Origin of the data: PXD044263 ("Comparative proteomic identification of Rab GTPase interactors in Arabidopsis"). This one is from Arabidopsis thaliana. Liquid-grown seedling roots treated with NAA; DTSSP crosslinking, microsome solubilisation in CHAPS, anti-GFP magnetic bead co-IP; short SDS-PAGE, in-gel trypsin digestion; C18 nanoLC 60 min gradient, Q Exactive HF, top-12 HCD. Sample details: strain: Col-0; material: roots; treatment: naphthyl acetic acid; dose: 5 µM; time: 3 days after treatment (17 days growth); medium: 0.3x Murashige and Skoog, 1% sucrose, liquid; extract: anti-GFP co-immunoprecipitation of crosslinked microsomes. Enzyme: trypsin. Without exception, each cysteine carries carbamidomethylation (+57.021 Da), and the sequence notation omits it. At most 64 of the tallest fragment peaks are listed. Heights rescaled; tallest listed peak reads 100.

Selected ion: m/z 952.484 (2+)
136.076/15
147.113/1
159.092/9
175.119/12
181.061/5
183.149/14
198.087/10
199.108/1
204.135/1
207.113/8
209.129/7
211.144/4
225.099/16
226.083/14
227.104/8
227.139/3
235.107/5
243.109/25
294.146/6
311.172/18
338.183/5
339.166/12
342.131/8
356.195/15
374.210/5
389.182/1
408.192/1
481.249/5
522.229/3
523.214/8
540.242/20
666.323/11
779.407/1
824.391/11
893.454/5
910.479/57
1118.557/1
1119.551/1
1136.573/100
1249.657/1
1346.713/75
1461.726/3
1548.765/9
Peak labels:
y1 175.119
y8 910.479
y10 1136.573
y11 1249.657
y12 1346.713
y13 1461.726
y14 1548.765
b2 243.109
b3 356.195
y8-NH3 893.454
y10-H2O 1118.557
y10-NH3 1119.551
b2-H2O 225.099
b2-NH3 226.083
b3-H2O 338.183
b3-NH3 339.166
b5-H2O 540.242
int(PI-CO) 183.149
int(PE-CO) 199.108
int(SF-CO) 207.113
int(PI) 211.144
int(PE) 227.104
int(SF) 235.107
int(PSGF) 389.182
ID: QNISDPIPEPSGFLSFR [0.99]
Mods: none; Chemical formula: C86H130N22O27; Matched intensity: 76%; Bonds covered: 8 of 16; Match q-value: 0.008; Neutral mass: 1902.953 Da